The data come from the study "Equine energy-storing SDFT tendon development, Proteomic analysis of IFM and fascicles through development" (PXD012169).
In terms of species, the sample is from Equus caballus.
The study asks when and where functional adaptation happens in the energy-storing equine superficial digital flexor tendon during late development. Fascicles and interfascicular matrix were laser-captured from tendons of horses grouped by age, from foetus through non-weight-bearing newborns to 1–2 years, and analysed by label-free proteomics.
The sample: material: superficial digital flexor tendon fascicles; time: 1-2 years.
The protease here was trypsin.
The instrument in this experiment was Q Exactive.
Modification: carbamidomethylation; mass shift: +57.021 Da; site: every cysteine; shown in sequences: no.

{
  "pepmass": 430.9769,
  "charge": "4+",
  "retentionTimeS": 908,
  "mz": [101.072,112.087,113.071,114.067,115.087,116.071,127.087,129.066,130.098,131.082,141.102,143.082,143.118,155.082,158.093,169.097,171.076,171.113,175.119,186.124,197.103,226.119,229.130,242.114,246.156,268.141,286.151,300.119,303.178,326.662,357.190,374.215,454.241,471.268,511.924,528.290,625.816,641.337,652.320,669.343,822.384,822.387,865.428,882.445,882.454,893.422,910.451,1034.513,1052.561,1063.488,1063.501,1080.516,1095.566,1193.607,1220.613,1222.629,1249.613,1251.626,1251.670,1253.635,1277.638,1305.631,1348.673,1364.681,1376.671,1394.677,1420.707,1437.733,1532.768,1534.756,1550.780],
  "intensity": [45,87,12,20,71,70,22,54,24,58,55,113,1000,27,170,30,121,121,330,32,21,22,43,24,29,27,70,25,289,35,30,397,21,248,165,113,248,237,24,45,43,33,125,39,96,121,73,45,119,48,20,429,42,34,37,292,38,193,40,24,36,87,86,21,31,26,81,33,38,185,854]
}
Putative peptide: GLP(+15.99)GERGRP(+15.99)GAP(+15.99)GPAGAR 75%
Neutral mass: 1719.878 Da
Peak annotations: 101.072 (internal GA-CO), 112.087 (imm(R-NH3)), 127.087 (internal GP-CO), 129.066 (internal GA), 141.102 (internal PA-CO), 143.082 (internal P(+15.99)G-CO), 143.118 (a2), 155.082 (internal GP), 158.093 (y1-NH3), 169.097 (internal PA), 171.076 (internal P(+15.99)G), 171.113 (b2), 175.119 (y1), 226.119 (internal GPA), 229.130 (y2-NH3), 242.114 (internal P(+15.99)GA), 246.156 (y2), 286.151 (y3-NH3), 300.119 (internal P(+15.99)GE), 303.178 (y3), 357.190 (y4-NH3), 374.215 (y4), 454.241 (y5-NH3), 471.268 (y5), 528.290 (y6), 625.816 (b13 2+), 641.337 (y7), 669.343 (internal P(+15.99)GERGR), 882.445 (y10), 1095.566 (y12), 1193.607 (b12), 1251.670 (y13), 1420.707 (y15-NH3), 1437.733 (y15), 1532.768 (y16-H2O), 1550.780 (y16)